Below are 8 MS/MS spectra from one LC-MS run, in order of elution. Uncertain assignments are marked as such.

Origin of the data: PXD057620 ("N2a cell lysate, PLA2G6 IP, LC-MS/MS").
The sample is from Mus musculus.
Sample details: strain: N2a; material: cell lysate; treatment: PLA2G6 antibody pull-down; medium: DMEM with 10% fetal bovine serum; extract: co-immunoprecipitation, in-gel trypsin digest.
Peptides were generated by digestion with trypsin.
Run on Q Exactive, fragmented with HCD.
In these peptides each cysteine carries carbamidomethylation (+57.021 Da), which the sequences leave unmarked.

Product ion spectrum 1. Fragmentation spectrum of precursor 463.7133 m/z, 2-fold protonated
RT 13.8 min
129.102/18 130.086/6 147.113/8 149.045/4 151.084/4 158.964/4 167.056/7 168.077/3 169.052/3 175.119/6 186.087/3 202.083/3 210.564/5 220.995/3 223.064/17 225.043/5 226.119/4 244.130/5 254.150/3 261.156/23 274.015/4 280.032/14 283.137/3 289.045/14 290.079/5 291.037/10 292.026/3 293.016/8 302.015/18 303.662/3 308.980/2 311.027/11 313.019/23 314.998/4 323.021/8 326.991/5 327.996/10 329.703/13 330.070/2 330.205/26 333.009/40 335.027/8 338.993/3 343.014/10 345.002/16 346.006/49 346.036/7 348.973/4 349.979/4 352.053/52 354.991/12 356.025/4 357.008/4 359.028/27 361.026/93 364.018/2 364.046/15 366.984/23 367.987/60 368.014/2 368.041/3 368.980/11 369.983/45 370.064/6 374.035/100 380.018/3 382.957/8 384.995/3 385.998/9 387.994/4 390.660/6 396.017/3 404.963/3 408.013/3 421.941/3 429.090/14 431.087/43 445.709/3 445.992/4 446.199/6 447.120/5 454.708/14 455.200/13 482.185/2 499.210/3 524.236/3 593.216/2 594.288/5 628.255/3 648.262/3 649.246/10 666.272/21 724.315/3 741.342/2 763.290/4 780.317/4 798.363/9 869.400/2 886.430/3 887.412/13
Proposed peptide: QGLETDNK with a sodium ion in place of a proton (+21.982 Da) (unlocalised)
How sure: 0.40
Neutral mass: 925.412 Da
Matched peaks: {"y2": 261.156, "b6": 666.272, "y1-H2O": 129.102, "precursor-H2O++": 454.708, "precursor-NH3++": 455.200, "b6-NH3": 649.246, "y7": 798.363, "y1": 147.113, "y1-NH3": 130.086, "y2-NH3": 244.130, "b7": 780.317, "b7-NH3": 763.290, "b6-H2O": 648.262, "y5": 628.255, "y4": 499.210, "b2": 186.087, "b2-H2O": 168.077, "y6-NH3": 724.315, "y4-NH3": 482.185, "y6": 741.342}

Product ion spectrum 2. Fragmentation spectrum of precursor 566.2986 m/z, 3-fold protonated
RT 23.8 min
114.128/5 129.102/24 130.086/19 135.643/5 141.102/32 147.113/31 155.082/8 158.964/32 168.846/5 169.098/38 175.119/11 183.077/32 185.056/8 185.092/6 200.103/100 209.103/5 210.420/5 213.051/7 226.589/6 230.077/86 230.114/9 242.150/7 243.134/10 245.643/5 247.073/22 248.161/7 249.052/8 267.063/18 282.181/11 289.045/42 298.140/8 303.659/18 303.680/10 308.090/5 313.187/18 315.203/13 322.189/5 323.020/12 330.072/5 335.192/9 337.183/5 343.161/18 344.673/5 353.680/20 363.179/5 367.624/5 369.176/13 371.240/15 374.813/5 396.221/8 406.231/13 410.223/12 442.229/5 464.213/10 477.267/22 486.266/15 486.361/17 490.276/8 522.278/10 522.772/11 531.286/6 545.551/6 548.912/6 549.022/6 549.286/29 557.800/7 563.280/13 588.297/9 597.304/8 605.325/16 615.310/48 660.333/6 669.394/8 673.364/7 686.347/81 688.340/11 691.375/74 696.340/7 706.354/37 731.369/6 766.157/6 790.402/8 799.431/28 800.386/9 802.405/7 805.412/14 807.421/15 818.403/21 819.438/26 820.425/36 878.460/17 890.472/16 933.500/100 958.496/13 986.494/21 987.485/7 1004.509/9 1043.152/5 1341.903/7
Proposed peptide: (+26)-AALAHSEIATTQAASTK
How sure: 0.80
Neutral mass: 1695.874 Da
Matched peaks: {"b2": 169.098, "b7": 706.354, "a2": 141.102, "y1": 147.113, "b8": 819.438, "y1-H2O": 129.102, "y5": 477.267, "b7++": 353.680, "y1-NH3": 130.086, "y9": 878.460, "y6": 605.325, "b9": 890.472, "y8": 807.421, "y4": 406.231, "b8++": 410.223, "b3": 282.181, "b7-H2O": 688.340, "y6-NH3": 588.297, "y3": 335.192, "internal-AAS": 230.114, "b5": 490.276, "y8-NH3": 790.402, "y2": 248.161, "b5++": 245.643, "b7-H2O++": 344.673, "internal-LAH": 322.189}

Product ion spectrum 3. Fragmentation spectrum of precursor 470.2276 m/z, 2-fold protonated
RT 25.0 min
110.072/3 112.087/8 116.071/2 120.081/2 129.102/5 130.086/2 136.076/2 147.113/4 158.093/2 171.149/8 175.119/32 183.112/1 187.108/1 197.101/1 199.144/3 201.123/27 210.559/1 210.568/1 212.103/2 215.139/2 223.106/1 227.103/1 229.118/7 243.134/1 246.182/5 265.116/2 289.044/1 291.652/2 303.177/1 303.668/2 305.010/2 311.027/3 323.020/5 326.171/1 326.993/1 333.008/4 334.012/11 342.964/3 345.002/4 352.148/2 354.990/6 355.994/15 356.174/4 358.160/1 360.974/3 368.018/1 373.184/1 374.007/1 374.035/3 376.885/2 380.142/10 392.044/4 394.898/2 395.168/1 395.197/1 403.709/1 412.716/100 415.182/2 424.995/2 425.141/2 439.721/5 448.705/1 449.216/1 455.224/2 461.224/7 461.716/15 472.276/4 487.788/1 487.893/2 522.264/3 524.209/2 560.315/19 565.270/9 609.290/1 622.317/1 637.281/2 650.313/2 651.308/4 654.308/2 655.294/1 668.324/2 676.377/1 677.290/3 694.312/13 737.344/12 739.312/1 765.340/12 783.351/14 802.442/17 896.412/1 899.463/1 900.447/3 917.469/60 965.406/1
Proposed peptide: DLEGLSQR plus a sodium ion in place of a proton (+21.982 Da), site not determined
How sure: 0.90
Source protein: Myosin-9 (Myh9, Q8VDD5)
Neutral mass: 938.441 Da
Matched peaks: {"y7++": 412.716, "y1": 175.119, "a2": 201.123, "y5": 560.315, "precursor-NH3++": 461.716, "y6-NH3": 694.312, "b7": 765.340, "a7": 737.344, "b3": 380.142, "immonium R-NH3": 112.087, "precursor-H2O++": 461.224, "b2": 229.118, "y6++": 356.174, "a3": 352.148, "internal-LE(na)": 265.116, "y1-NH3": 158.093, "b6": 637.281, "y2": 303.177, "y7-H2O++": 403.709, "a6": 609.290, "y3-NH3": 373.184}

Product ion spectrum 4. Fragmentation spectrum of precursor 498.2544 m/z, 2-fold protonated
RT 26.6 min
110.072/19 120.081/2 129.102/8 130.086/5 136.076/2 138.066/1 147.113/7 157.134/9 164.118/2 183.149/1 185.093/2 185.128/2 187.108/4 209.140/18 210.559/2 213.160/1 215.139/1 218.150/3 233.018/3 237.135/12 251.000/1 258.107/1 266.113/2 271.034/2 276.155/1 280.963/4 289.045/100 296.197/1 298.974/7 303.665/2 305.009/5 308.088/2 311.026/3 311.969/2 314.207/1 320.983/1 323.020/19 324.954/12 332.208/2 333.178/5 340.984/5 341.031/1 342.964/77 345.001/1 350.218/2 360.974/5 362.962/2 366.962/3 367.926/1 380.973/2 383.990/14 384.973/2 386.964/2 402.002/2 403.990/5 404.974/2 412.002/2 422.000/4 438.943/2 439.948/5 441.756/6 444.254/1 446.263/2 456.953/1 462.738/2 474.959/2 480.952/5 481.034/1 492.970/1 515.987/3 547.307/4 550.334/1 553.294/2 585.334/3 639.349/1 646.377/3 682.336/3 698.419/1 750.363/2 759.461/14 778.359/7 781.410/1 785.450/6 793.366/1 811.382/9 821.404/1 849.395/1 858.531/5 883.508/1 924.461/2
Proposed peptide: ALEEALEAK with a sodium ion in place of a proton (+21.982 Da) (unlocalised)
How sure: 0.40
Neutral mass: 994.494 Da
Matched peaks: {"y7": 811.382, "a2": 157.134, "y1-H2O": 129.102, "y1": 147.113, "b7": 778.359, "y1-NH3": 130.086, "y2": 218.150, "y6": 682.336, "b2": 185.128, "a7": 750.363, "y8++": 462.738, "y8": 924.461, "y5": 553.294, "y7-H2O": 793.366, "a8": 821.404, "b8": 849.395}

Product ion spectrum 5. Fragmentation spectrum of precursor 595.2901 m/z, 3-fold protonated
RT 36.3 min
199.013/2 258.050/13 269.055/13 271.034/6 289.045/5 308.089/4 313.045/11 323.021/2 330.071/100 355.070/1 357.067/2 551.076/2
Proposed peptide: unidentified
Neutral mass: 1782.848 Da

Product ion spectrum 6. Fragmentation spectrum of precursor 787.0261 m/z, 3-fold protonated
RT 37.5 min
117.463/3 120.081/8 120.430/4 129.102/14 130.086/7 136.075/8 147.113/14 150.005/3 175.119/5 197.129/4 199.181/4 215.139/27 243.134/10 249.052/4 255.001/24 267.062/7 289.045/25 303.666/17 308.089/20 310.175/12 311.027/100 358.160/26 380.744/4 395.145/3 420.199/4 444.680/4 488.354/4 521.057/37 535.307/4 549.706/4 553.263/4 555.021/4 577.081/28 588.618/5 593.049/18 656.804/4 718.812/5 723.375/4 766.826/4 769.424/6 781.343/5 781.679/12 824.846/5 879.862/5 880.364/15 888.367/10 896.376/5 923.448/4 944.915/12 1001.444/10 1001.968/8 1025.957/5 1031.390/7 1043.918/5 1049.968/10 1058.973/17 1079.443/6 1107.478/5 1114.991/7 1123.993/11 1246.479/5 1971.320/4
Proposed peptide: LEDLLQDAQDEKEQLNEYK + a calcium ion in place of two protons (+37.947 Da) (site open)
How sure: 0.90
Source protein: Plectin (Plec, Q9QXS1)
Neutral mass: 2358.056 Da
Matched peaks: {"a2": 215.139, "b3": 358.160, "y17++": 1058.973, "y1-H2O": 129.102, "y1": 147.113, "precursor-NH3+++ isotope": 781.679, "y15++": 944.915, "y2": 310.175, "y14++": 888.367, "b2": 243.134, "y16++": 1001.444, "y17-H2O++": 1049.968, "immonium Y": 136.075, "y1-NH3": 130.086, "y18-NH3++": 1114.991, "b12++": 718.812, "precursor-NH3+++": 781.343, "y14-NH3++": 879.862, "y12++": 766.826, "y7": 923.448, "y4": 553.263}

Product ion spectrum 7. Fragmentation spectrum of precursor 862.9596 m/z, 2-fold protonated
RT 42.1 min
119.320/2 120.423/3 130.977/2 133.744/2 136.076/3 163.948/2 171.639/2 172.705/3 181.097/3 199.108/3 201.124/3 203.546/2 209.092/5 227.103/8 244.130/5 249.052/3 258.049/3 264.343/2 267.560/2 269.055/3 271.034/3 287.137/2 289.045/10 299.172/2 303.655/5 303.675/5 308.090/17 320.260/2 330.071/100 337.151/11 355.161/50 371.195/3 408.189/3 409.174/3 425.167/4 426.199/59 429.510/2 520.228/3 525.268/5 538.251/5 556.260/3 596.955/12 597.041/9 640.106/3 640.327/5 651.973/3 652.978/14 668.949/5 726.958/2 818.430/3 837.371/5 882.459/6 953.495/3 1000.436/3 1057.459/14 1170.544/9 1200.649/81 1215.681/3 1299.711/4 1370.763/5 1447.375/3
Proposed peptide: (+26)-EAQAVPATLQELEATK
How sure: 0.40
Neutral mass: 1723.905 Da
Matched peaks: {"y11": 1200.649, "b4": 426.199, "b3": 355.161, "b3-H2O": 337.151, "b2": 227.103, "b5": 525.268, "y13": 1370.763, "internal-PATLQE": 640.327, "b2-H2O": 209.092, "y12": 1299.711, "b4-NH3": 409.174, "y7": 818.430, "a2": 199.108, "b4-H2O": 408.189, "internal-LQE": 371.195, "internal-QAV": 299.172}

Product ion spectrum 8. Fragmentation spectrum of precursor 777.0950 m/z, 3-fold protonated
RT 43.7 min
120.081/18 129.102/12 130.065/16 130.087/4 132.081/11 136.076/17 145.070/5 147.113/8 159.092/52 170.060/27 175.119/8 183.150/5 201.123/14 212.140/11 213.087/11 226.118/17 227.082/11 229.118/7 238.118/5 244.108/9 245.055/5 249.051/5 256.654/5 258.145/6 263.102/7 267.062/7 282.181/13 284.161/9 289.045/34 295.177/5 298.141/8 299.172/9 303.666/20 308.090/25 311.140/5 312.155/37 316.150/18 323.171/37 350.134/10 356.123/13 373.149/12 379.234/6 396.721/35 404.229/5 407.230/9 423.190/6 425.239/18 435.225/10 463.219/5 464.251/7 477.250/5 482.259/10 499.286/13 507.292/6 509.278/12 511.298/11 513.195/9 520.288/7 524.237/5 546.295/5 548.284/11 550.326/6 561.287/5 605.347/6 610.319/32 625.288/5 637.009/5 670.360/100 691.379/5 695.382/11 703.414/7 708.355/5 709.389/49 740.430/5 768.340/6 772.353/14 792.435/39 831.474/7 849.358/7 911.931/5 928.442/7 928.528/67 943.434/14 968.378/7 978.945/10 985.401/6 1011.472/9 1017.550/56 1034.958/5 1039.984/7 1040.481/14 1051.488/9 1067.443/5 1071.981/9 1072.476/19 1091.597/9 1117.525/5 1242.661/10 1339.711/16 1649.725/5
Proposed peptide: (+26)-EGVLGQVPLAPPQPGAPPSPAPAR
How sure: 0.90
Source protein: Protein PRRC2A (Prrc2a, Q7TSC1)
Neutral mass: 2328.263 Da
Residues the ladder does not order: E1-G2, P8-A10, P12-Q13, P14-A16, P18-S19, P20-A23
Matched peaks: {"y14++": 670.360, "y11": 1017.550, "b7": 709.389, "y8": 792.435, "b3": 312.155, "internal-PPQ": 323.171, "y8++": 396.721, "b6": 610.319, "b4": 425.239, "internal-PGA": 226.118, "y14": 1339.711, "internal-PLA": 282.181, "y11++": 509.278, "b2": 213.087, "internal-PPQPGA": 548.284, "y7": 695.382, "y5": 511.298, "y13": 1242.661, "b5": 482.259, "internal-LGQ": 299.172, "a3": 284.161, "b4-H2O": 407.230, "y1": 175.119, "b5-H2O": 464.251, "internal-PLAP": 379.234, "b7-H2O": 691.379}